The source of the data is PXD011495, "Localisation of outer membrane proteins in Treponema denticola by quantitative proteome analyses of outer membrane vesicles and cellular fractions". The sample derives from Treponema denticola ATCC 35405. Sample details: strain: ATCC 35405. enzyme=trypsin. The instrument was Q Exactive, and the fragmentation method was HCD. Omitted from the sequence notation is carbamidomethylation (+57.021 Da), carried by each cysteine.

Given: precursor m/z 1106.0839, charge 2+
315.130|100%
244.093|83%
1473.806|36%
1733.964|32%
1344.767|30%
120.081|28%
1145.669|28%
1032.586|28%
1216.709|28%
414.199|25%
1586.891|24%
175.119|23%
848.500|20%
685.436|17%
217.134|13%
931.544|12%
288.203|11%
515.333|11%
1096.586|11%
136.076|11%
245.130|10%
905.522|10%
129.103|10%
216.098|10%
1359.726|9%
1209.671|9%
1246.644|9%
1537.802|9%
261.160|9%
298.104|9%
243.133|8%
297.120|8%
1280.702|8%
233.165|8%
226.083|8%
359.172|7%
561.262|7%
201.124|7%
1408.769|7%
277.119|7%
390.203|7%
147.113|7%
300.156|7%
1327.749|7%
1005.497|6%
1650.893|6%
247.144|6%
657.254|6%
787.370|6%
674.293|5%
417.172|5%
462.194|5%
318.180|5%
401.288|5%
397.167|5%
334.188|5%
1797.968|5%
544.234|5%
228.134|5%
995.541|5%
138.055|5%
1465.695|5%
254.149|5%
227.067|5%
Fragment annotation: 175.119 y(1), 288.203 y(2), 401.288 y(3), 515.333 y(4), 685.436 y(6), 848.500 y(7), 995.541 y(8), 1096.586 y(9), 1209.671 y(10), 1280.702 y(11), 1408.769 y(12), 1537.802 y(13), 1650.893 y(14), 1797.968 y(15), 244.093 b(2), 315.130 b(3), 414.199 b(4), 561.262 b(5), 931.544 y(8)-64, 1032.586 y(9)-64, 1145.669 y(10)-64, 1216.709 y(11)-64, 1344.767 y(12)-64, 1473.806 y(13)-64, 1586.891 y(14)-64, 1733.964 y(15)-64, 226.083 b(2)-18, 227.067 b(2)-17, 297.120 b(3)-18, 298.104 b(3)-17, 397.167 b(4)-17, 544.234 b(5)-17, 216.098 a(2), 228.134 internal-LN, 233.165 internal-FL-28, 243.133 internal-LE, 247.144 internal-VF, 261.160 internal-FL, 300.156 internal-EAV, 318.180 internal-AVF, 390.203 internal-FLE, 120.081 F immonium, 136.076 Y immonium
Suggested sequence: NEAVFLEQALTM(ox)YGLNILR
Confidence in the match: 99%
Modifications: oxidation on M12; Monoisotopic mass: 2210.1405 Da; Intensity explained: 83%; Bond coverage: 16 of 18; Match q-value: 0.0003; Organism: Treponema denticola; Observed mass: 2210.153 Da